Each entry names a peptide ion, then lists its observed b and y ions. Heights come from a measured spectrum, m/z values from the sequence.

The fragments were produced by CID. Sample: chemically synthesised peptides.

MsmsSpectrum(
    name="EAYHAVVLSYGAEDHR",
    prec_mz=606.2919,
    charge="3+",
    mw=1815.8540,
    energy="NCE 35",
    peakList={175.119: (0.01, "y1"), 201.087: (0.03, "b2"), 214.106: (0.04, "y3(2+)"), 251.108: (0.03, "b4(2+)"), 286.627: (0.04, "b5(2+)"), 312.178: (0.36, "y2"), 314.146: (0.05, "y5(2+)"), 342.657: (0.24, "y6(2+)"), 364.150: (0.03, "b3"), 424.188: (0.37, "y7(2+)"), 427.205: (0.14, "y3"), 442.237: (0.08, "b8(2+)"), 467.704: (0.30, "y8(2+)"), 485.753: (0.28, "b9(2+)"), 501.209: (0.08, "b4"), 524.246: (0.17, "y9(2+)"), 556.247: (0.36, "y4"), 567.285: (0.01, "b10(2+)"), 572.246: (0.11, "b5"), 573.781: (0.17, "y10(2+)"), 595.796: (0.05, "b11(2+)"), 623.315: (0.12, "y11(2+)"), 627.284: (0.30, "y5"), 631.314: (0.03, "b12(2+)"), 658.833: (0.51, "y12(2+)"), 671.315: (0.09, "b6"), 684.306: (1.00, "y6"), 727.363: (0.22, "y13(2+)"), 753.349: (0.14, "b14(2+)"), 770.383: (0.20, "b7"), 808.894: (0.20, "y14(2+)"), 821.878: (0.03, "b15(2+)"), 844.413: (0.01, "y15(2+)"), 847.369: (0.26, "y7"), 883.467: (0.13, "b8"), 934.401: (0.54, "y8"), 970.499: (0.14, "b9"), 1146.554: (0.03, "y10"), 1245.622: (0.04, "y11")}
)

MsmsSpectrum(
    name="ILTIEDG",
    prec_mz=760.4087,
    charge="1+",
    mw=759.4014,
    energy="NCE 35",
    peakList={227.175: (0.05, "b2"), 320.109: (0.10, "y3"), 328.223: (0.19, "b3"), 433.193: (0.18, "y4"), 441.307: (0.28, "b4"), 534.241: (0.51, "y5"), 570.350: (0.62, "b5"), 647.325: (0.03, "y6"), 685.377: (1.00, "b6")}
)

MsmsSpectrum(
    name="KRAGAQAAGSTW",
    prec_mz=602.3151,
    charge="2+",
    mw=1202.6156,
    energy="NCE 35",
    peakList={205.097: (0.15, "y1"), 285.203: (0.06, "b2"), 306.145: (0.31, "y2"), 306.682: (0.03, "b6(2+)"), 342.201: (0.02, "b7(2+)"), 356.240: (0.02, "b3"), 377.720: (0.07, "b8(2+)"), 393.177: (0.06, "y3"), 406.230: (0.11, "b9(2+)"), 413.262: (0.05, "b4"), 450.198: (0.19, "y4"), 484.299: (0.13, "b5"), 500.270: (1.00, "b11(2+)"), 521.235: (0.14, "y5"), 538.268: (0.03, "y11(2+)"), 592.273: (0.10, "y6"), 612.358: (0.23, "b6"), 683.395: (0.49, "b7"), 720.331: (0.03, "y7"), 754.432: (0.64, "b8"), 791.368: (0.02, "y8"), 811.453: (0.35, "b9"), 898.485: (0.30, "b10"), 919.427: (0.08, "y10"), 999.533: (0.12, "b11"), 1075.528: (0.15, "y11")}
)

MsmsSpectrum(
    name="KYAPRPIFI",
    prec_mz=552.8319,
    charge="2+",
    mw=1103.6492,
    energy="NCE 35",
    peakList={279.170: (0.07, "y2"), 292.166: (0.10, "b2"), 363.203: (0.09, "b3"), 371.734: (0.01, "y6(2+)"), 413.750: (0.03, "b7(2+)"), 487.285: (0.35, "b8(2+)"), 489.307: (0.06, "y4"), 616.357: (0.05, "b5"), 645.408: (0.02, "y5"), 742.461: (0.57, "y6"), 813.498: (0.78, "y7"), 826.493: (0.10, "b7"), 973.562: (0.05, "b8"), 976.561: (1.00, "y8")}
)

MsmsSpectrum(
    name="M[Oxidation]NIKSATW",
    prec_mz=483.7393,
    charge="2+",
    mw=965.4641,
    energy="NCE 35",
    peakList={205.097: (0.55, "y1"), 262.086: (0.22, "b2"), 295.652: (0.01, "b5(2+)"), 296.658: (0.03, "y5(2+)"), 306.145: (0.26, "y2"), 353.200: (0.04, "y6(2+)"), 375.170: (0.41, "b3"), 377.182: (0.40, "y3"), 381.694: (0.08, "b7(2+)"), 410.222: (0.05, "y7(2+)"), 464.214: (0.09, "y4"), 503.265: (0.04, "b4"), 590.297: (0.04, "b5"), 592.309: (0.45, "y5"), 661.334: (0.23, "b6"), 705.393: (0.23, "y6"), 762.381: (1.00, "b7"), 819.436: (0.05, "y7")}
)

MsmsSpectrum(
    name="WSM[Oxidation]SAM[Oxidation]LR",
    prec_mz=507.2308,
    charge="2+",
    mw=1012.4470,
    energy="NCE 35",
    peakList={175.119: (0.13, "y1"), 274.119: (0.28, "b2"), 288.203: (0.23, "y2"), 370.675: (0.26, "y6(2+)"), 414.191: (0.09, "y7(2+)"), 421.154: (0.13, "b3"), 435.238: (0.32, "y3"), 579.223: (0.05, "b5"), 593.308: (0.77, "y5"), 726.259: (0.09, "b6"), 740.343: (1.00, "y6"), 827.375: (0.43, "y7"), 839.343: (0.06, "b7")}
)

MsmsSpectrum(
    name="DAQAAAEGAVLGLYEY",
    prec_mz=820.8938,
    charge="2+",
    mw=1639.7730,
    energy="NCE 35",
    peakList={311.124: (0.11, "y2"), 315.130: (0.04, "b3"), 386.167: (0.08, "b4"), 457.204: (0.20, "b5"), 474.187: (0.38, "y3"), 528.241: (0.31, "b6"), 587.271: (0.11, "y4"), 644.293: (0.59, "y5"), 657.284: (0.39, "b7"), 714.305: (0.12, "b8"), 757.377: (0.82, "y6"), 785.342: (0.61, "b9"), 856.445: (0.48, "y7"), 884.411: (0.84, "b10"), 927.482: (0.07, "y8"), 984.504: (0.38, "y9"), 997.495: (1.00, "b11"), 1054.516: (0.16, "b12"), 1113.546: (0.49, "y10"), 1167.600: (0.82, "b13"), 1184.583: (0.38, "y11"), 1255.620: (0.15, "y12"), 1326.658: (0.11, "y13"), 1330.664: (0.48, "b14"), 1459.706: (0.17, "b15")}
)